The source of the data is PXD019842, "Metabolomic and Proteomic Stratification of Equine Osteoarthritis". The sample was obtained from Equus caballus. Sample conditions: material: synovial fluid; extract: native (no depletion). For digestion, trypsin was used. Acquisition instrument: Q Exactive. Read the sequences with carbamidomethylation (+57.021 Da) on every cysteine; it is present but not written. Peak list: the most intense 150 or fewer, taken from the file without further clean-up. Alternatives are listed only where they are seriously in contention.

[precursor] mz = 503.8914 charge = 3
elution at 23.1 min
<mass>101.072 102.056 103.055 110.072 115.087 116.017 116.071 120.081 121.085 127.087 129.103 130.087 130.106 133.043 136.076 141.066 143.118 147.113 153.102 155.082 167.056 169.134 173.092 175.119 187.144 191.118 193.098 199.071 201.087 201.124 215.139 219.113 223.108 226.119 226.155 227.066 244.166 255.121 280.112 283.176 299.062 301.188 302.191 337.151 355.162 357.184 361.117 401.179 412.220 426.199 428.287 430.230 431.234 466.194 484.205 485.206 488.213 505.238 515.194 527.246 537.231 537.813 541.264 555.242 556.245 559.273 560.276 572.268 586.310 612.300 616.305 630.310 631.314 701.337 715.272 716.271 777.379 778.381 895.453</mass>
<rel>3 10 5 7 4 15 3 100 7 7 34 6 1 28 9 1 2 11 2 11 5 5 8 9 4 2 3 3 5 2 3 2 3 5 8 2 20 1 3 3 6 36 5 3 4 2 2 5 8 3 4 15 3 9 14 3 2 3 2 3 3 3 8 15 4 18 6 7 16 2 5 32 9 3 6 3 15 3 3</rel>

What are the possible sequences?
EDKEACFAEEGPK
Est. probability: 0.99

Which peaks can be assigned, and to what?
147.113 y1 | 244.166 y2 | 301.188 y3 | 430.230 y4 | 559.273 y5 | 630.310 y6 | 777.379 y7 | 129.103 y1-H2O | 130.087 y1-NH3 | 226.155 y2-H2O | 283.176 y3-H2O | 412.220 y4-H2O | 541.264 y5-H2O | 612.300 y6-H2O | 227.066 b2-H2O | 355.162 b3-H2O | 484.205 b4-H2O | 555.242 b5-H2O | 715.272 b6-H2O | 102.056 a1 | 127.087 int. GP-CO | 155.082 int. GP | 173.092 int. EA-CO | 191.118 int. FA-CO | 201.087 int. EA | 219.113 int. FA | 361.117 int. EAC | 120.081 F immonium | 133.043 C(cam) immonium | 121.085 F immonium isotope | 130.106 y1-H2O isotope | 302.191 y3 isotope | 431.234 y4 isotope | 485.206 b4-H2O isotope | 556.245 b5-H2O isotope | 560.276 y5 isotope | 631.314 y6 isotope | 716.271 b6-H2O isotope | 778.381 y7 isotope

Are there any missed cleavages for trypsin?
1 skipped, after K3.

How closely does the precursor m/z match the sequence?
A theoretical m/z of 503.8891 puts the error at +4.7 ppm.

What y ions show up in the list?
y1, y2, y3, y4, y5, y6 and y7.